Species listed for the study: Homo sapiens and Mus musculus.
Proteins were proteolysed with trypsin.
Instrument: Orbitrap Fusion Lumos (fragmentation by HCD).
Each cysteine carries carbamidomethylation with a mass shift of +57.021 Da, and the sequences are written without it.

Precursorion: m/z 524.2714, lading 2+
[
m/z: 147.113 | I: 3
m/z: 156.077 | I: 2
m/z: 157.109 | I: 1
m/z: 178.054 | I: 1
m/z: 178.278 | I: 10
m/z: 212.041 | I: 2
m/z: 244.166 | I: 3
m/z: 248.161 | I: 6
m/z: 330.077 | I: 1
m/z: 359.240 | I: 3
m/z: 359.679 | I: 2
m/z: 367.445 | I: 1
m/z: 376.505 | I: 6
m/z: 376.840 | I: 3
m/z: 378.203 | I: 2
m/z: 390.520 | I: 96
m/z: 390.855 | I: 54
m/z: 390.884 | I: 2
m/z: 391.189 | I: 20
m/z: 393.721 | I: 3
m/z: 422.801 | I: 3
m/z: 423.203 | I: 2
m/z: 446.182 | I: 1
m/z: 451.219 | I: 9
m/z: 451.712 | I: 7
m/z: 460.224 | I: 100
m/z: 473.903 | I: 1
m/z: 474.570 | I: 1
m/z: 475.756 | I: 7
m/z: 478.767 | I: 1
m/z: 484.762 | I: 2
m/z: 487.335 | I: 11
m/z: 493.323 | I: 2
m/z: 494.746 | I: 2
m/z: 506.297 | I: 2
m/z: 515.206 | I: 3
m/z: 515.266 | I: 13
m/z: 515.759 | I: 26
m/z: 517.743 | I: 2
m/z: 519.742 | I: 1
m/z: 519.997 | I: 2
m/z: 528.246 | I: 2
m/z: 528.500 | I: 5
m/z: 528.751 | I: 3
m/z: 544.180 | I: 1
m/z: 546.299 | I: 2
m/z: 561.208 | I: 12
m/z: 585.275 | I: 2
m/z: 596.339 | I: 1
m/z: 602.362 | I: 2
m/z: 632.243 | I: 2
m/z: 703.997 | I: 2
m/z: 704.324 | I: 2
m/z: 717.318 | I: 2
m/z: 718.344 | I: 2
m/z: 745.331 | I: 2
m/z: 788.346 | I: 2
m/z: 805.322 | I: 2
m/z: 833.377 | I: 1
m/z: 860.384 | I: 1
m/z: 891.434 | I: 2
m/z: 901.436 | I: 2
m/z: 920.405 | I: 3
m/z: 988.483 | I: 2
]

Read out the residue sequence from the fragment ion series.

Precursor m/z 524.2714, charge 2+, neutral mass 1046.528 Da.

y fragments, read from the C-terminus, starting with one water and one proton (19.018):
y1 147.113: +128.095 = K
y? 487.335: +340.222 = a gap, left open
y? 602.362: +115.027 = D
y? 891.434: +289.072 = a gap, perhaps C(+57.02) + E
Whole peptide (MH+) minus the last y ion: 156.10 = R

b series, N-terminal residue first, counted from a proton (1.007):
b? 446.182: +445.175 = a gap, left open
b? 561.208: +115.026 = D
b? 632.243: +71.035 = A
b? 745.331: +113.088 = L/I
b? 901.436: +156.105 = R
Beyond the last b ion, up to the whole peptide (MH+, less water): 128.09 = K

Reading, N- to C-terminus: R{289.072}DALRK (unresolved stretches are given as masses). Any L could be I.

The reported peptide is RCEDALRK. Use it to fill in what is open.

- C(cam)E: calculated 289.073, observed 289.072
Whole peptide: calculated 1046.529 Da, measured 1046.528.

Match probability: 99%
Peak identities: 147.113 is y1; 487.335 is y4; 602.362 is y5; 891.434 is y7; 446.182 is b3; 561.208 is b4; 632.243 is b5; 745.331 is b6; 901.436 is b7; 451.219 is b7++; 544.180 is b4-NH3; 515.266 is p-H2O++; 515.759 is p-NH3++